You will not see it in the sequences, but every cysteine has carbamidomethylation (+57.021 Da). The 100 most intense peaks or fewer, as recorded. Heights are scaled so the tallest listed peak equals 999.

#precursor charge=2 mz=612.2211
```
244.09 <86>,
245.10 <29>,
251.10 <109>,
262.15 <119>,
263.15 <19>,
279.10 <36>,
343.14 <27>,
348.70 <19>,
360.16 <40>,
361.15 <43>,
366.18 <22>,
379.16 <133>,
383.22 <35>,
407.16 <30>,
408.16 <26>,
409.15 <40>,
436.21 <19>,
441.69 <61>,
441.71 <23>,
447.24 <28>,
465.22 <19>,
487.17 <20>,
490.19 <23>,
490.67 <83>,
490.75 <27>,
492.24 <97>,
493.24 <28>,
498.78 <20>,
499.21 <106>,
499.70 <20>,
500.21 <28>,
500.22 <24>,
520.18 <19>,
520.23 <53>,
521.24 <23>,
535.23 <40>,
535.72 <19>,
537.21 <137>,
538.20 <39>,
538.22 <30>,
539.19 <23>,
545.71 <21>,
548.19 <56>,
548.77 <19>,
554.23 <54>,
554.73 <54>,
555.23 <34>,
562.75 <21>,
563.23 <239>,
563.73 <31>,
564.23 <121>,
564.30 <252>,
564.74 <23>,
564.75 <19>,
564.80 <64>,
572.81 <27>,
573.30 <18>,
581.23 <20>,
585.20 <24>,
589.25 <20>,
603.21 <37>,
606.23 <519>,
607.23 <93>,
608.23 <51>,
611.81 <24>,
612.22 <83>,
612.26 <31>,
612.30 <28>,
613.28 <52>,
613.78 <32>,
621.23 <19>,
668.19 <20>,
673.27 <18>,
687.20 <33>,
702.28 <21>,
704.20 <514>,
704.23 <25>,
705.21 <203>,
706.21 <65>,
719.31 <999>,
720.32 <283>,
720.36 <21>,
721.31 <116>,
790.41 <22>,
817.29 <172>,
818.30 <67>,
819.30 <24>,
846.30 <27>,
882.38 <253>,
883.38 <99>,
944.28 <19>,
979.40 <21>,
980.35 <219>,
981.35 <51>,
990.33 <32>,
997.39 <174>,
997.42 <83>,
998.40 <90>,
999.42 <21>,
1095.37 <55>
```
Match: GADYLS(+79.97)CDSR
Probability: 0.99
Modifications: phosphorylation on S6 | Molecular formula: C45H71N14O22PS | Precursor mass error: -4.0 ppm | Share of listed intensity explained: 74% | Protein: Tight junction protein 2 (TJP2, Q9UDY2) | Position in protein: 908-917 | Measured neutral mass: 1222.428 Da
Fragment annotation: 262.15 -> y2; 537.21 -> y4; 704.20 -> y5; 817.29 -> y6; 409.15 -> y6^2+; 980.35 -> y7; 490.67 -> y7^2+; 1095.37 -> y8; 548.19 -> y8^2+; 244.09 -> b3; 407.16 -> b4; 520.23 -> b5; 360.16 -> y3-NH3; 520.18 -> y4-NH3; 606.23 -> y5-H3PO4; 719.31 -> y6-H3PO4; 882.38 -> y7-H3PO4; 441.69 -> y7-H3PO4^2+; 997.39 -> y8-H3PO4; 499.21 -> y8-H3PO4^2+; 539.19 -> y8-H2O^2+; 589.25 -> b6-H3PO4; 944.28 -> b8-H2O; 379.16 -> a4; 492.24 -> a5; 563.23 -> p-H3PO4^2+; 603.21 -> p-H2O^2+; 612.22 -> p^2+; 251.10 -> int DY-CO; 279.10 -> int DY; 493.24 -> a5 13C; 499.70 -> y8-H3PO4^2+ 13C; 521.24 -> b5 13C; 538.20 -> y4 13C; 563.73 -> p-H3PO4^2+ 13C; 607.23 -> y5-H3PO4 13C; 608.23 -> y5-H3PO4 13C2; 705.21 -> y5 13C; 706.21 -> y5 13C2; 720.32 -> y6-H3PO4 13C; 818.30 -> y6 13C; 819.30 -> y6 13C2; 883.38 -> y7-H3PO4 13C; 981.35 -> y7 13C; 998.40 -> y8-H3PO4 13C

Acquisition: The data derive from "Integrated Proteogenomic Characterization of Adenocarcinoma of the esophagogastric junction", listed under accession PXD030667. Species of origin: Homo sapiens. The digesting enzyme was trypsin. Source instrument: autoflex.